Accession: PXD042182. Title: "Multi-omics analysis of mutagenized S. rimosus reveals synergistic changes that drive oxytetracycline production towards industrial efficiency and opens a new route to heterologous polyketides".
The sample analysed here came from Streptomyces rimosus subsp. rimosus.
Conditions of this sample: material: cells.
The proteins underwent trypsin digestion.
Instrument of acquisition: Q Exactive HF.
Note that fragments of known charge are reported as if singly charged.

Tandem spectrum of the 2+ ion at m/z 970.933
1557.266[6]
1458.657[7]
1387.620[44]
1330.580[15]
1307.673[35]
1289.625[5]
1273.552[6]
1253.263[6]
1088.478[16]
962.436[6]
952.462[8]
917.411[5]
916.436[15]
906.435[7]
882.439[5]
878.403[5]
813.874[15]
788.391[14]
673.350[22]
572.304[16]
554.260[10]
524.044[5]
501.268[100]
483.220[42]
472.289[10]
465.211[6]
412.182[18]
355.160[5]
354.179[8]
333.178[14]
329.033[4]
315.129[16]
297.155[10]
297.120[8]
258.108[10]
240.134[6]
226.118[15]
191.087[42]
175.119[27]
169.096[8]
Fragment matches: y5 (501.268); y16 (1387.620); b6 (483.220); y7 (673.350); b5 (412.182); y12 (1088.478); y6 (572.304); b4 (315.129); y10 (916.436); y15 (1330.580); y19^2+ (813.874); int AGP (226.118); y3 (333.178); y8 (788.391); b3 (258.108); int AGPA (297.155); b7 (554.260); b4-18 (297.120); int PAAGG (354.179); int PA (169.096); y17 (1458.657); y14 (1273.552); b6-18 (465.211); int PAA (240.134); parent-17^2+ (962.436); int PAGE (355.160)
Proposed peptide: [Acetyl]-SGAGPAAGGGQGDGADTAPAGEK - 0.99
Mods: acetylation on the N-terminus
Calculated monoisotopic mass: 1939.8508 Da
Intensity explained: 73%
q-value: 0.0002
Neutral mass: 1939.851 Da